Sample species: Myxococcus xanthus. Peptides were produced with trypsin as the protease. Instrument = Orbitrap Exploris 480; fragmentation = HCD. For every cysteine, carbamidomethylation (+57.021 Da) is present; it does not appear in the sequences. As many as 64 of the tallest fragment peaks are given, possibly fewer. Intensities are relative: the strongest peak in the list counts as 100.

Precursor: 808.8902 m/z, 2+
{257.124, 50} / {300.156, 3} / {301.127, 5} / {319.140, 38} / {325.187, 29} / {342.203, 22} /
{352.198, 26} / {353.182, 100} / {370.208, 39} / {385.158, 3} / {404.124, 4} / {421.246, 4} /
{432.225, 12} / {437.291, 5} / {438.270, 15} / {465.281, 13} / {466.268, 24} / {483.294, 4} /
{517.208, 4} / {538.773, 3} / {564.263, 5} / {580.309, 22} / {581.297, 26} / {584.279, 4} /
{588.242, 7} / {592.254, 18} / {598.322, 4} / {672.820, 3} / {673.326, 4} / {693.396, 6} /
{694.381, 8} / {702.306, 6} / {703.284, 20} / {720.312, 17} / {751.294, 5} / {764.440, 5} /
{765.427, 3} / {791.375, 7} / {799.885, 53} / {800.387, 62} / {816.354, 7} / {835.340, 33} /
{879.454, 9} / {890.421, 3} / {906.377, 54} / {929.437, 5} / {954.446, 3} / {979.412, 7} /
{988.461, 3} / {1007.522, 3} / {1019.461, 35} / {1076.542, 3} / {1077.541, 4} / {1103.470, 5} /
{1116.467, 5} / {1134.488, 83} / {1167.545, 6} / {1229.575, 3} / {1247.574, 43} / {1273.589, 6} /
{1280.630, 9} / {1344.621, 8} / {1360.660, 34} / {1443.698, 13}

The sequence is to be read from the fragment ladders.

The neutral mass is 1615.766 Da for the 2+ precursor at m/z 808.8902.

Series: y; read from: C-terminus; start: water plus a proton (19.018):
y2 319.140: +300.122 = tentatively H + Y, or N + W, order unknown
y3 432.225: +113.085 = L/I
y4 592.254: +160.029 = C(+57.02)
y5 720.312: +128.058 = Q
y6 835.340: +115.028 = D
y7 906.377: +71.037 = A
y8 1019.461: +113.084 = L/I
y9 1134.488: +115.027 = D
y10 1247.574: +113.086 = L/I
y11 1360.660: +113.086 = L/I
MH+ - last y ion: 256.11 = possibly Q + Q

b series, reading in from the N-terminus, initial value a proton (1.007):
b2 257.124: +256.117 = possibly Q + Q
b3 370.208: +113.084 = L/I
b4 483.294: +113.086 = L/I
b5 598.322: +115.028 = D

From these steps alone: (256.117 Da)LLDLADQCL(300.122 Da). Mass does not tell L from I, so L stands for either.

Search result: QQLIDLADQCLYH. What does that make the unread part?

256.117 Da is QQ, whose residues add up to 256.117.
300.122 Da is YH, whose residues add up to 300.122.
Its calculated mass is 1615.766 Da, and the precursor gives 1615.766.

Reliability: near certain, 99%
Matched peaks: 257.124: b2, 300.156: DLA internal, 301.127: y2-H2O, 319.140: y2, 342.203: LID internal, 352.198: b3-H2O, 353.182: b3-NH3, 370.208: b3, 404.124: DQC internal, 432.225: y3, 465.281: b4-H2O, 466.268: b4-NH3, 483.294: b4, 517.208: DQCL internal, 580.309: b5-H2O, 581.297: b5-NH3, 592.254: y4, 598.322: b5, 693.396: b6-H2O, 694.381: b6-NH3, 703.284: y5-NH3, 720.312: y5, 799.885: p-H2O++, 800.387: p-H2O++ M+1, 835.340: y6, 879.454: b8-H2O, 906.377: y7, 1007.522: b9-H2O, 1019.461: y8, 1134.488: y9, 1167.545: b10-H2O, 1247.574: y10, 1280.630: b11-H2O, 1360.660: y11, 1443.698: b12-H2O